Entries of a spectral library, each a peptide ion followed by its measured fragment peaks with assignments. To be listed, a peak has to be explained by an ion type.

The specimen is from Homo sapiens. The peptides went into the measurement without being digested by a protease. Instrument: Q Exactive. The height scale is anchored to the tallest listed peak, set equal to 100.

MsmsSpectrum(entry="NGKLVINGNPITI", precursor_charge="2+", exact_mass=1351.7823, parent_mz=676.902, peak_list=[
    (215.1390, 9, "y2-H2O"),
    (233.1494, 28, "y2"),
    (286.1125, 8, "int NGN"),
    (312.1928, 14, "int PIT"),
    (413.2509, 10, "b4"),
    (443.2849, 17, "y4"),
    (455.7606, 11, "b9(2+)"),
    (495.2863, 8, "b5-NH3"),
    (512.3179, 31, "b5"),
    (625.4028, 14, "b6"),
    (739.4398, 7, "b7"),
    (796.4749, 9, "b8"),
    (893.4799, 21, "b9-NH3"),
    (910.5101, 100, "b9")
])
Reliability: 0.99

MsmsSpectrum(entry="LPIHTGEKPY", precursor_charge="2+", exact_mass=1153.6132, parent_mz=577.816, peak_list=[
    (136.0759, 20, "Y immonium"),
    (182.0817, 13, "y1"),
    (183.1497, 13, "a2"),
    (211.1444, 26, "b2"),
    (279.1338, 100, "y2"),
    (461.2874, 12, "b4"),
    (521.2714, 28, "y9(2+)"),
    (593.2936, 13, "y5"),
    (694.3395, 20, "y6"),
    (831.4023, 82, "y7"),
    (876.4930, 37, "b8"),
    (944.4828, 26, "y8")
])
Reliability: 0.99